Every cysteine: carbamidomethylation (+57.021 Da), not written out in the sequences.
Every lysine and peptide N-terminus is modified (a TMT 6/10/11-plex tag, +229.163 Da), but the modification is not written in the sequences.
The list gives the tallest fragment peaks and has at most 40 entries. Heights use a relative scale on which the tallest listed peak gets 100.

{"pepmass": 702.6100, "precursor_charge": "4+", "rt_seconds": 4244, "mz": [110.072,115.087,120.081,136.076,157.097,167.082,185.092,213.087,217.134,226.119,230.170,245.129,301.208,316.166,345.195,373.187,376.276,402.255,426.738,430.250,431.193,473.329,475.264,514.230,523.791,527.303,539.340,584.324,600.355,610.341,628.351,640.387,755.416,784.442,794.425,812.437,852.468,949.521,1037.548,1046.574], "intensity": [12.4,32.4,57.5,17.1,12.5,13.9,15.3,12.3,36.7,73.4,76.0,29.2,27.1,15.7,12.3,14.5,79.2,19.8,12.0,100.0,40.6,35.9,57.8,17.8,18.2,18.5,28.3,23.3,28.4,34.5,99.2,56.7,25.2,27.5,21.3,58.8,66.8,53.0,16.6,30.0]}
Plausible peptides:
- AEPTPSPQFPFADM(ox)PPPDTYK - very strong
Modified residues: oxidation on M14
Matched intensity: 91%
Backbone bonds with an ion: 13 of 20
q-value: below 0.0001
Taxon: Mus musculus
Neutral mass: 2806.411 Da
Stretches of unproven order: P5-S6, P7-Q8, F9-M14
Identified fragments: y(1) (376.28); y(2) (539.34); y(3) (640.39); y(4) (755.42); y(5) (852.47); y(5) 2+ (426.74); y(6) (949.52); y(6) 2+ (475.26); y(7) (1046.57); y(7) 2+ (523.79); b(1) (301.21); b(2) (430.25); b(3) (527.30); b(4) (628.35); b(6) (812.44); b(8) (1037.55); b(4)-H2O (610.34); b(6)-H2O (794.43); a(2) (402.26); a(4) (600.36); a(6) (784.44); internal PS-CO (157.10); internal PS-H2O (167.08); internal PS (185.09); internal PD (213.09); internal FP-CO (217.13); internal PQ (226.12); internal FP (245.13); internal PFA (316.17); internal PQF (373.19); internal PFAD (431.19); immonium F (120.08); immonium Y (136.08); intact tag (230.17)

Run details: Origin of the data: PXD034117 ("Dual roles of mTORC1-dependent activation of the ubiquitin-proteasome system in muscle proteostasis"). Taxonomy: Mus musculus. Conditions of this sample: material: skeletal muscle. Enzymatic digestion was performed using trypsin. Instrument for these spectra: Q Exactive HF.